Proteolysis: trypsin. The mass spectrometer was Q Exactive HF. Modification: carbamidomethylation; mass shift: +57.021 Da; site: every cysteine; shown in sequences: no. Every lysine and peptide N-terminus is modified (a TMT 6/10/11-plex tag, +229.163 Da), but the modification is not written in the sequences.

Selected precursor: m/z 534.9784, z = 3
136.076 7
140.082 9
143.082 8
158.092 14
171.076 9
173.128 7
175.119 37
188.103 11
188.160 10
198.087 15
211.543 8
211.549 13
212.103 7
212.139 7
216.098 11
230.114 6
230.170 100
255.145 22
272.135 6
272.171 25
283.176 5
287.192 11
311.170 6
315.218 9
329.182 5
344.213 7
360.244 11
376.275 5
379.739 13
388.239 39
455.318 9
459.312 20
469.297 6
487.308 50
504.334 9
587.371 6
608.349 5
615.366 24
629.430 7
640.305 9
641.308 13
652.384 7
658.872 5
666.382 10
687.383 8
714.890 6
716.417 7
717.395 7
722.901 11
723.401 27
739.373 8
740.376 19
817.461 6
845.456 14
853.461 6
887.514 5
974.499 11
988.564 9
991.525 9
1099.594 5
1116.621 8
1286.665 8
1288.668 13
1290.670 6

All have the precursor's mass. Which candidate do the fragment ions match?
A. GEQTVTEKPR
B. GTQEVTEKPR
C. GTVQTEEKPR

GTVQTEEKPR, option C. A count of matched b and y ions gives 10 for A, 12 for B and 18 for C.

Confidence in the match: high, 99%
Peak labels: 175.12 y1, 272.17 y2, 629.43 y3, 315.22 y3²⁺, 379.74 y4²⁺, 887.51 y5, 988.56 y6, 1116.62 y7, 608.35 y8²⁺, 658.87 y9²⁺, 287.19 b1, 388.24 b2, 487.31 b3, 615.37 b4, 716.42 b5, 845.46 b6, 974.50 b7, 666.38 b8²⁺, 158.09 y1-NH3, 255.15 y2-NH3, 1099.59 y7-NH3, 469.30 b3-H2O, 360.24 a2, 459.31 a3, 587.37 a4, 817.46 a6, 212.10 internal-QT-H2O, 230.11 internal-QT, 311.17 internal-TVQ-H2O, 329.18 internal-TVQ, 455.32 internal-KP, 717.40 internal-TEEK, 230.17 tag ion